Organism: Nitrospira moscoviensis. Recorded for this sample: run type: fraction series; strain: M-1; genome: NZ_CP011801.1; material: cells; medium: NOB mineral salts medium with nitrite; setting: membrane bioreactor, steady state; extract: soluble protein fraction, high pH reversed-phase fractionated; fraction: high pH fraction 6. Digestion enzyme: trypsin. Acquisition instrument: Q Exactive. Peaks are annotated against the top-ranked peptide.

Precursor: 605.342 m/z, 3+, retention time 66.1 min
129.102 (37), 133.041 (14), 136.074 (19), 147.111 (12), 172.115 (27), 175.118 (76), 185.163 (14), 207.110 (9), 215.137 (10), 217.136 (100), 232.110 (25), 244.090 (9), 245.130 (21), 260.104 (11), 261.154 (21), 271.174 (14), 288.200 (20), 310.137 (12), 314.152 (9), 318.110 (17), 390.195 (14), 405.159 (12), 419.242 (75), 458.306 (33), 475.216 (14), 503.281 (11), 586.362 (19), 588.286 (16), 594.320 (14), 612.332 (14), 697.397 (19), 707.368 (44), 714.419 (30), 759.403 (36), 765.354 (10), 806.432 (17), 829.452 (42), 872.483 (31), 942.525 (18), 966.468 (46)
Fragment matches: y(1) 175.118; y(2) 288.200; y(4) 458.306; y(5) 586.362; y(6) 714.419; y(7) 829.452; y(8) 942.525; b(6) 612.332; b(7) 759.403; b(8) 872.483; b(13) 2+ 707.368; y(2)-NH3 271.174; y(6)-NH3 697.397; y(14)-NH3 2+ 806.432; b(6)-H2O 594.320; DQ internal 244.090; PETF internal 475.216
Proposed peptides:
1. KGVPETFIIDQQGIIR (firm)
Mods: none
Chemical formula: C82H136N22O24
Monoisotopic mass: 1813.0098 Da
Intensity explained: 45%
Bonds covered: 10 of 15
Protein's organism: Nitrospira moscoviensis
Measured neutral mass: 1813.004 Da
Order taken from the database: K1-T6